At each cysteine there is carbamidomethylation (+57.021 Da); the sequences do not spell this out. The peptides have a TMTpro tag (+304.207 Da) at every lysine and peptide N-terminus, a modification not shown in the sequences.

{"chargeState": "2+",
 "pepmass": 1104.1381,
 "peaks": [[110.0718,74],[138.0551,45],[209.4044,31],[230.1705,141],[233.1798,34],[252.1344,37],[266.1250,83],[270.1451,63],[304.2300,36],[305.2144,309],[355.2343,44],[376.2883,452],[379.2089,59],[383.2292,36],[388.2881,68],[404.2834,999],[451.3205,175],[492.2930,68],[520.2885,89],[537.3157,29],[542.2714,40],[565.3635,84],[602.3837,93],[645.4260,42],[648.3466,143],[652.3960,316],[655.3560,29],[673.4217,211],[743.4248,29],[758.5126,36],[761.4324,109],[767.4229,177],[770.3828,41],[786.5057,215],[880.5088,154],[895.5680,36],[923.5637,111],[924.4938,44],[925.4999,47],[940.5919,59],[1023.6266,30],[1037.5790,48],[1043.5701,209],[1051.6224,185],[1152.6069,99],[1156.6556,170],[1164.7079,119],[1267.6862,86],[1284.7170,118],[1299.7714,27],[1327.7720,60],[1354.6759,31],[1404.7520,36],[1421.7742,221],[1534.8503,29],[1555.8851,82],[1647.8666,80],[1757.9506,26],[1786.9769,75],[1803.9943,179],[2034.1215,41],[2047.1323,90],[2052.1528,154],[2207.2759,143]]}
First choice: VPTAIHQLYLDSNK
Match confidence: 99%
Mods: only the fixed ones
Chemical formula: C88[13C]14H165N21[15N]4O28
Calculated monoisotopic mass: 2206.2607 Da
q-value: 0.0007
Protein match: Prolargin (PRELP, P51888)
Position in protein: 240-253
Protein's organism: Homo sapiens
Fragment assignments: [(451.32, "y(1) +K"), (565.36, "y(2) +N"), (652.40, "y(3) +S"), (767.42, "y(4) +D"), (880.51, "y(5) +L"), (1043.57, "y(6) +Y"), (1156.66, "y(7) +L"), (1284.72, "y(8) +Q"), (1421.77, "y(9) +H"), (1534.85, "y(10) +I"), (1803.99, "y(13) +PTA"), (404.28, "b(1) +V"), (602.38, "b(3) +PT"), (673.42, "b(4) +A"), (786.51, "b(5) +I"), (923.56, "b(6) +H"), (1051.62, "b(7) +Q"), (1164.71, "b(8) +L"), (1327.77, "b(9) +Y"), (1555.89, "b(11) +LD"), (1267.69, "y(8)-NH3"), (1404.75, "y(9)-NH3"), (1786.98, "y(13)-NH3"), (376.29, "a(1)"), (645.43, "a(4)"), (758.51, "a(5)"), (895.57, "a(6)"), (1023.63, "a(7)"), (1299.77, "a(9)"), (2207.28, "parent"), (252.13, "internal PTA-H2O"), (266.13, "internal HQ"), (270.15, "internal PTA"), (379.21, "internal IHQ"), (383.23, "internal PTAI"), (492.29, "internal IHQL"), (520.29, "internal PTAIH"), (542.27, "internal HQLY"), (648.35, "internal PTAIHQ"), (110.07, "imm(H)"), (305.21, "cleaved tag")]

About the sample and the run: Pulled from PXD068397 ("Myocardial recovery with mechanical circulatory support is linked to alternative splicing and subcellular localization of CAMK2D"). Sample species: Homo sapiens. Digestion enzyme: trypsin. What were the spectra measured on? Q Exactive HF-X. Fragment m/z values are singly charged equivalents where a charge could be assigned, and as recorded otherwise.